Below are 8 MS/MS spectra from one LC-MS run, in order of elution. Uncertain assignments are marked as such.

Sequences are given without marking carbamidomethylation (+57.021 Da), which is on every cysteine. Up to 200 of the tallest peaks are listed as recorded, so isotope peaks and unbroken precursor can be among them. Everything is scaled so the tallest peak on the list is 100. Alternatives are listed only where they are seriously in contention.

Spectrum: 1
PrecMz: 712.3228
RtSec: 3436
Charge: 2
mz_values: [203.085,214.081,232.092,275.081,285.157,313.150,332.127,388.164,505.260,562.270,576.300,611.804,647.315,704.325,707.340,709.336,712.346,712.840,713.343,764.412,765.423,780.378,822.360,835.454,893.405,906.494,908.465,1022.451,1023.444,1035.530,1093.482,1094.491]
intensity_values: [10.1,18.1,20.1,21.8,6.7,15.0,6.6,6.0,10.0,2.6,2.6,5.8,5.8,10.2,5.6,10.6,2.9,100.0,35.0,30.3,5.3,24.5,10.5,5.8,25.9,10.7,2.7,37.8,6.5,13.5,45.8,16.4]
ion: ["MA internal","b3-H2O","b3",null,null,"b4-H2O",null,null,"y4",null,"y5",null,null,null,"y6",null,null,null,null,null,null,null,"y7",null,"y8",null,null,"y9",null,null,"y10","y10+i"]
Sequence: SGSVAEADMATQEK - very high
Monoisotopic mass: 1422.6297 Da; Backbone bonds with an ion: 8 of 13; From protein: Leucine--tRNA ligase (leuS, Q88DN1)
Another precursor seems to contribute: CNIEAAPGIHGQR [z=2] - 275.081: b2, 388.164: b3, 764.412: y7, 835.454: y8, 906.494: y9, 1035.530: y10

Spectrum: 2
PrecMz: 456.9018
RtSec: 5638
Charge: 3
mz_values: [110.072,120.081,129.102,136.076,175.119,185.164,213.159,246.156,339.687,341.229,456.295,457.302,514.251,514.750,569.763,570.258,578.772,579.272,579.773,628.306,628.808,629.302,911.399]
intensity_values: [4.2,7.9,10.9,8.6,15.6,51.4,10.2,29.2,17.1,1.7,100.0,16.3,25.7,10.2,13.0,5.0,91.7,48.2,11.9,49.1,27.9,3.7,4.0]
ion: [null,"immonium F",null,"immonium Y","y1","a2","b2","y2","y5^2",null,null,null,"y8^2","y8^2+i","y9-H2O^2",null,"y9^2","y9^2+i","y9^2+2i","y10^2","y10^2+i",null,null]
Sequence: IVEAYDRFEAR - very high
Monoisotopic mass: 1367.6834 Da; Backbone bonds with an ion: 6 of 10; From protein: PhoH-like protein (ybeZ, Q88DN7)

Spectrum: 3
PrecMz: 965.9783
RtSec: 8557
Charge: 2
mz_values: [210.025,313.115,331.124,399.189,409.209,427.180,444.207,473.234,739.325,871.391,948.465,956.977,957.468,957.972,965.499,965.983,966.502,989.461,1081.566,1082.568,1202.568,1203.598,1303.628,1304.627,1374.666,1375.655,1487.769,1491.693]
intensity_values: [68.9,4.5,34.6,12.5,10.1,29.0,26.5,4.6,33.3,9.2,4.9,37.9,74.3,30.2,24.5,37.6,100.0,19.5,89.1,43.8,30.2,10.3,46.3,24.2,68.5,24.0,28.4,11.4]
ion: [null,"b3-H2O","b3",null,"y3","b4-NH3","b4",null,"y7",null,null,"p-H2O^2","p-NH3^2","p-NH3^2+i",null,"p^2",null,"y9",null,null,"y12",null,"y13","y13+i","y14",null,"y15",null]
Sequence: QSDILATGGVHIGGTDFDK - high
Monoisotopic mass: 1929.9432 Da; Backbone bonds with an ion: 8 of 18; From protein: DnaK protein (PP_4849, Q88DH6)

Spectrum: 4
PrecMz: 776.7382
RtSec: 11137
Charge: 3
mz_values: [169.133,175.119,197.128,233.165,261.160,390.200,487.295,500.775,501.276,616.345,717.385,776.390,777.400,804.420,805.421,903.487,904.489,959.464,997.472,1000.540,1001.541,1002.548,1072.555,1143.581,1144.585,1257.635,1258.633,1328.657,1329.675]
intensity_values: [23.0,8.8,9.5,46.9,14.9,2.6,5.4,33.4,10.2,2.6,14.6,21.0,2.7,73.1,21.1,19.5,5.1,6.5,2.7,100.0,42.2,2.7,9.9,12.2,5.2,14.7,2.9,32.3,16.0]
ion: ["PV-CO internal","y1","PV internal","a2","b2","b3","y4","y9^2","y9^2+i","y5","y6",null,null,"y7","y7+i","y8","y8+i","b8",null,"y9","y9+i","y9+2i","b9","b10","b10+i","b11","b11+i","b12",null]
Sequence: FIEVFDHALANAPVSTEQALR - very high
Monoisotopic mass: 2327.1910 Da; Backbone bonds with an ion: 13 of 20; From protein: SAM-dependent methyltransferase (PP_5469, A0A140FW18)

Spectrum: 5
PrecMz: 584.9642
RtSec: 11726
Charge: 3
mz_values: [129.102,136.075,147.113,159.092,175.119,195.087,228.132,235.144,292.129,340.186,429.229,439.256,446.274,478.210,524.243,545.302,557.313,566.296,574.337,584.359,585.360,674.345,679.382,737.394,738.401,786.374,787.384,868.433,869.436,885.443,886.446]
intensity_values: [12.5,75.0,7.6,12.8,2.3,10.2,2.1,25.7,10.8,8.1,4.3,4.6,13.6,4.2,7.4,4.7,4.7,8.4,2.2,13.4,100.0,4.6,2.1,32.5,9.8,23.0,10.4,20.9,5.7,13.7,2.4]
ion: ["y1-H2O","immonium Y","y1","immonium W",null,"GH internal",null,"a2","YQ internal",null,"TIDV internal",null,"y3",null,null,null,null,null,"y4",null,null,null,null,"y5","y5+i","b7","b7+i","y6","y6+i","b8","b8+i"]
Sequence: YVGHTIDVMYQWLK - high
Monoisotopic mass: 1751.8705 Da; Backbone bonds with an ion: 6 of 13; From protein: Uncharacterized protein (PP_3705, Q88GL6)

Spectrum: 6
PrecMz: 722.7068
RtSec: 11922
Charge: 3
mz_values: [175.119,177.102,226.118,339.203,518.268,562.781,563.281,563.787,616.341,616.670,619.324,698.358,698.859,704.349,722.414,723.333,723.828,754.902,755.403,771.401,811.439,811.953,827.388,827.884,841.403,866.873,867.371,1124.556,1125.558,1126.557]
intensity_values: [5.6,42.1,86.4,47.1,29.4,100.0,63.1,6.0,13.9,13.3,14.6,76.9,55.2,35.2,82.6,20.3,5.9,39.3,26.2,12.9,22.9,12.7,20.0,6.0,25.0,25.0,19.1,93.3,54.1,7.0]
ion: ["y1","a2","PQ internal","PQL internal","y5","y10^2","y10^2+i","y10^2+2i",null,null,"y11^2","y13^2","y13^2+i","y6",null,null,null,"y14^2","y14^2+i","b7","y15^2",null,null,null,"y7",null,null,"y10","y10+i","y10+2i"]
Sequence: GFDPQLLGTLPSVHWGSAQR - high
Monoisotopic mass: 2165.1018 Da; Backbone bonds with an ion: 9 of 19; From protein: Transcriptional regulator, LysR family (PP_5249, Q88CD2)

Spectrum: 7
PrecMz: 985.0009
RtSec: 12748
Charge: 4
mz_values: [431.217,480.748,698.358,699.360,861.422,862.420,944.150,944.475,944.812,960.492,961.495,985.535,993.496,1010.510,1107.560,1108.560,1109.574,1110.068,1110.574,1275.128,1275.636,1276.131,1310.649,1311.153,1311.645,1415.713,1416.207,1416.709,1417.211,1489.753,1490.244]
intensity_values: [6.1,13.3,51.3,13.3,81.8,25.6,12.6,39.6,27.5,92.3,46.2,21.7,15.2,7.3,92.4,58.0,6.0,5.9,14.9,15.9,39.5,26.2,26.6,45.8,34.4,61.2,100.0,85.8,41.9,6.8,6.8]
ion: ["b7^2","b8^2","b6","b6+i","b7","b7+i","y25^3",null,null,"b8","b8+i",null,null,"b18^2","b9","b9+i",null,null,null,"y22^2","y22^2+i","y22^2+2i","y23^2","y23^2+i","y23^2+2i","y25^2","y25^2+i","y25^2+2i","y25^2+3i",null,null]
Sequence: HYLGLNYVFPIASDQSLTLDFNGYKSDINNKYVK - low

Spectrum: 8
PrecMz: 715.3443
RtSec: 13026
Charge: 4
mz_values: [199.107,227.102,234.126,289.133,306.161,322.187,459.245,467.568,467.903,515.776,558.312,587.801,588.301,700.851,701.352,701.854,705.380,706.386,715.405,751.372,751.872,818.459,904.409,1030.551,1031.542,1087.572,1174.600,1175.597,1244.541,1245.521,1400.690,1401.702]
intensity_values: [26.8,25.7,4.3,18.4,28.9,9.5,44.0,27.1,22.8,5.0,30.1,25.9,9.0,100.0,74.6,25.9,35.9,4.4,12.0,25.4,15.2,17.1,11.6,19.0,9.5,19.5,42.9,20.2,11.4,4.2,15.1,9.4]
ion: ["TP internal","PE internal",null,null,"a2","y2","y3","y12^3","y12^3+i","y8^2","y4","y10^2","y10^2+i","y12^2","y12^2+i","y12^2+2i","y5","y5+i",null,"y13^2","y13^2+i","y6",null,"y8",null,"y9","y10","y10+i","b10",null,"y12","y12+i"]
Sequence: WFNDEKGYGFITPESGPDLFVHFR - high
Monoisotopic mass: 2857.3500 Da; Backbone bonds with an ion: 11 of 23

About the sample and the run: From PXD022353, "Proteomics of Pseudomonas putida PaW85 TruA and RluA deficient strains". Sample species: Pseudomonas putida KT2440. Conditions of this sample: strain: PaW85 (KT2440 isogenic); material: whole cells; genotype: wild type; medium: M9 glucose + casamino acids; time: mid-log phase. Digestion: trypsin. Tandem mass spectra were obtained on LTQ Orbitrap XL.